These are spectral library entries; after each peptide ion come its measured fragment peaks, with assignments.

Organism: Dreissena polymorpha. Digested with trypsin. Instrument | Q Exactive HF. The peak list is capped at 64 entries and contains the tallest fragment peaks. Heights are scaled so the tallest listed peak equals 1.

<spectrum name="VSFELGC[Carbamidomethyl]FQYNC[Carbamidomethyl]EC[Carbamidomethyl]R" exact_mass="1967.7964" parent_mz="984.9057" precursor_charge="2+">
<masses>138.055 171.113 175.119 183.149 187.108 204.087 207.113 210.160 215.119 217.133 218.059 226.119 235.107 243.132 245.129 249.123 261.156 277.118 316.166 331.144 334.177 335.149 341.200 344.196 346.140 359.211 364.150 390.202 408.225 428.234 431.228 435.222 446.246 459.225 463.218 464.187 477.233 522.266 531.278 624.221 651.309 721.243 738.266 764.390 789.435 878.435 901.329 979.487 1012.357 1029.386 1110.517 1176.453 1181.560 1206.600 1280.630 1336.489 1376.484 1393.508 1427.686 1506.596 1524.752 1611.794 1635.635 1742.812</masses>
<heights>0.09 0.10 0.11 0.06 0.09 0.08 0.16 0.04 0.06 0.06 0.06 0.05 0.19 0.06 0.08 0.11 0.13 0.29 0.24 0.06 0.06 0.17 0.07 0.08 0.06 0.07 0.26 0.08 0.09 0.09 0.05 0.08 0.08 0.05 0.14 0.07 0.08 0.10 0.06 0.13 0.08 0.07 0.28 0.05 0.07 0.07 0.43 0.11 0.09 0.31 0.11 0.38 0.22 0.05 0.07 0.27 0.09 1.00 0.04 0.34 0.24 0.08 0.08 0.05</heights>
<ion>"" "internal-LG" "y1" "" "b2" "" "internal-SF-CO" "" "" "" "internal-GC[Carbamidomethyl]" "" "internal-SF" "internal-EL" "" "internal-FE-CO" "" "internal-FE" "b3-H2O" "internal-LGC[Carbamidomethyl]" "b3" "y2" "" "" "internal-SFE-H2O" "" "internal-SFE" "internal-FEL" "" "" "" "a4" "" "" "b4" "y3" "internal-SFEL" "" "" "y4" "" "y5-NH3" "y5" "" "" "" "y6" "" "y7-NH3" "y7" "" "y8" "" "" "" "y9" "y10-NH3" "y10" "" "y11" "" "" "y12" ""</ion>
</spectrum>
Probability correct: 99%

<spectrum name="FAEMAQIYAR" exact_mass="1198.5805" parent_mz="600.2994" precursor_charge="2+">
<masses>84.045 84.081 86.097 87.056 88.040 101.071 102.055 104.053 110.072 116.070 120.081 128.107 129.102 130.086 133.043 136.076 147.113 155.082 155.118 157.097 158.092 159.092 161.092 171.076 173.128 175.119 183.113 183.149 185.092 191.117 201.087 201.124 209.104 214.278 217.134 219.113 226.118 237.135 243.141 245.129 270.144 280.139 294.149 333.187 348.154 443.204 452.217 487.287 522.304 542.274 544.359 551.288 606.270 650.364 712.379 721.399 725.386 772.342 836.452 852.442 929.480 935.526 981.483 1000.507</masses>
<heights>0.12 0.39 0.76 0.10 0.03 0.10 0.10 0.04 0.63 0.04 1.00 0.23 0.59 0.11 0.14 0.32 0.13 0.07 0.05 0.08 0.04 0.09 0.04 0.04 0.29 0.31 0.27 0.09 0.12 0.20 0.04 0.17 0.04 0.10 0.21 0.19 0.05 0.04 0.03 0.09 0.03 0.09 0.04 0.04 0.05 0.08 0.08 0.11 0.07 0.04 0.08 0.09 0.04 0.04 0.04 0.17 0.04 0.04 0.13 0.14 0.05 0.04 0.19 0.04</heights>
<ion>"E-H2O immonium" "" "L/I immonium" "" "" "Q immonium" "E immonium" "M immonium" "" "" "F immonium" "" "" "" "" "Y immonium" "" "" "" "" "y1-NH3" "" "" "" "" "y1" "" "" "" "a2" "" "" "" "" "" "b2" "" "" "" "" "" "" "" "" "b3" "" "" "" "y4" "" "" "" "" "y5" "" "y6" "" "" "" "y7" "" "" "y8" ""</ion>
</spectrum>
Probability correct: 99%

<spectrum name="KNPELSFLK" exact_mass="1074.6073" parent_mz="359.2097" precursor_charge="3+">
<masses>84.045 84.081 86.097 101.108 102.055 104.053 107.563 116.070 120.072 120.081 129.102 130.050 130.065 130.086 136.075 147.113 175.119 181.134 197.128 198.125 199.107 203.118 207.112 208.111 209.092 212.103 212.847 212.872 221.124 226.118 227.102 233.165 235.108 242.187 243.145 251.121 260.197 263.114 265.112 272.172 287.008 289.004 322.184 323.172 330.180 340.195 341.019 341.146 361.026 399.210 407.264 424.215 437.199 438.201 452.215 469.239 494.298 569.241 607.380</masses>
<heights>0.18 0.53 1.00 0.02 0.19 0.03 0.02 0.02 0.03 0.50 0.50 0.02 0.02 0.20 0.09 0.32 0.14 0.02 0.02 0.02 0.06 0.11 0.24 0.03 0.03 0.06 0.05 0.08 0.03 0.15 0.10 0.06 0.15 0.03 0.08 0.02 0.25 0.02 0.03 0.08 0.02 0.02 0.03 0.10 0.06 0.08 0.02 0.03 0.06 0.02 0.10 0.02 0.03 0.06 0.08 0.15 0.21 0.06 0.04</heights>
<ion>"E-H2O immonium" "K-NH3 immonium" "L/I immonium" "a1" "E immonium" "" "" "" "" "F immonium" "y1-H2O" "" "" "y1-NH3" "" "y1" "" "" "" "" "internal-PE-CO" "" "internal-SF-CO" "" "internal-PE-H2O" "internal-NP" "" "" "" "b2-NH3" "internal-PE" "" "internal-SF" "y2-H2O" "b2" "" "y2" "" "" "" "" "" "b3-H2O" "b3-NH3" "" "b3" "" "internal-NPE" "" "" "y3" "" "" "" "b4-NH3" "b4" "y4" "" "y5"</ion>
</spectrum>
Probability correct: 99%

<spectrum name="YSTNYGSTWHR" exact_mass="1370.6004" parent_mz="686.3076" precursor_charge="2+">
<masses>110.072 119.049 129.066 129.102 136.076 143.082 158.092 161.092 171.076 175.119 178.086 181.060 188.103 189.087 198.087 199.071 205.098 213.183 213.208 216.098 223.108 233.092 250.118 251.102 252.145 278.114 285.120 295.151 303.130 312.178 316.129 334.140 403.160 421.169 448.183 449.164 453.716 466.191 498.256 543.742 552.259 552.748 561.257 584.235 587.257 599.305 601.261 725.351 726.332 743.359 753.346 888.406 889.403 906.420 986.419 1003.442 1004.429 1020.468 1104.483 1121.513 1190.525 1191.522 1208.536 1219.528</masses>
<heights>0.13 0.05 0.02 0.02 0.96 0.02 0.02 0.02 0.07 0.41 0.10 0.02 0.02 0.02 0.06 0.02 0.08 0.06 0.02 0.19 0.32 0.26 0.09 0.17 0.04 0.04 0.02 0.06 0.06 0.24 0.06 0.14 0.06 0.06 0.02 0.02 0.04 0.04 0.13 0.02 0.04 0.04 0.02 0.06 0.02 0.16 0.02 0.05 0.05 1.00 0.02 0.02 0.03 0.48 0.02 0.09 0.02 0.28 0.07 0.18 0.02 0.05 0.11 0.02</heights>
<ion>"H immonium" "" "" "" "Y immonium" "" "y1-NH3" "internal-ST-CO" "internal-ST-H2O" "y1" "" "" "internal-TN-CO" "internal-ST" "internal-TN-H2O" "" "" "" "" "internal-TN" "a2" "b2-H2O" "internal-NY-CO" "b2" "" "internal-NY" "internal-STN-H2O" "y2-NH3" "internal-STN" "y2" "" "b3-H2O" "" "" "b4-H2O" "b4-NH3" "y7++" "b4" "y3" "" "y9-H2O++" "y9-NH3++" "y9++" "" "" "y4" "" "y6-H2O" "y6-NH3" "y6" "" "y7-H2O" "y7-NH3" "y7" "" "y8-NH3" "" "y8" "y9-NH3" "y9" "y10-H2O" "y10-NH3" "y10" ""</ion>
</spectrum>
Probability correct: 99%